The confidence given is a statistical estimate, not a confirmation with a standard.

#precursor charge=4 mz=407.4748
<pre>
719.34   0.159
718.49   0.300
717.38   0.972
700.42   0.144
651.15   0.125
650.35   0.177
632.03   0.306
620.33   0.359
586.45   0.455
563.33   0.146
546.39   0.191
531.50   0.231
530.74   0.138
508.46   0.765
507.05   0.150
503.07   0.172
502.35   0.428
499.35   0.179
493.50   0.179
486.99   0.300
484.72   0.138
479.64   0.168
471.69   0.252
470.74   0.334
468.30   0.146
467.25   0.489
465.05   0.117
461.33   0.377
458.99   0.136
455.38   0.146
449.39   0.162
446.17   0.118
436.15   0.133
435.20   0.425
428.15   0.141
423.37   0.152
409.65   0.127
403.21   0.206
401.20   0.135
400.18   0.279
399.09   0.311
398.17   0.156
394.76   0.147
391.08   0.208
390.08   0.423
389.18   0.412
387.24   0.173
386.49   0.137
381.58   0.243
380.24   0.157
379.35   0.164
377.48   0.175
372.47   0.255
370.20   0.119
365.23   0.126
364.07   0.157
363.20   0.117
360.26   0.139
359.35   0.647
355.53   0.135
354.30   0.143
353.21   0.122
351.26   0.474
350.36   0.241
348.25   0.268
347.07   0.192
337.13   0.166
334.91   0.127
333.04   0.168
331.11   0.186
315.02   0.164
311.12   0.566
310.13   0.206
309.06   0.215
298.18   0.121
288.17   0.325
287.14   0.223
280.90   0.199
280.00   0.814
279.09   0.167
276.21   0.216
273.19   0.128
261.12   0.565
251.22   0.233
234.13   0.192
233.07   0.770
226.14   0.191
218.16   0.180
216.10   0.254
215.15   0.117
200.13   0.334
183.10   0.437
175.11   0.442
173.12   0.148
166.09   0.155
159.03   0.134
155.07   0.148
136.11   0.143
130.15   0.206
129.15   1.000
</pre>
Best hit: NLHSDKSKPGQFIR
How sure: almost certain
Also possible: none found
Mods: none; Explained intensity: 22%; Cleavages seen: 8 of 13; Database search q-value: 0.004; Precursor neutral mass: 1625.870 Da; Specificity: one end was not made by the enzyme; Residues the ladder does not order: N1-H3, S4-S7
What each peak is: y1 at 175.11, b3^2+ at 183.10, a2 at 200.13, y2 at 288.17, y6^2+ at 359.35, y7^2+ at 423.37, y3 at 435.20, y3 isotope at 436.15, y8^2+ or y12^3+ at 467.25, y4 at 563.33, y5 at 620.33, y11^2+ at 632.03, y12^2+ or y6-NH3 at 700.42, y6 at 717.38, y6 isotope at 718.49

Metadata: Organism of origin: Sus scrofa domesticus. Experimental condition: strain: Duroc; material: seminal plasma extracellular vesicles; method: nano-LC C18, Orbitrap Fusion Lumos, positive mode, data-dependent acquisition. Proteins were proteolysed with trypsin. The fragmentation method was HCD. The fragment scans are low resolution (about ±0.5 m/z).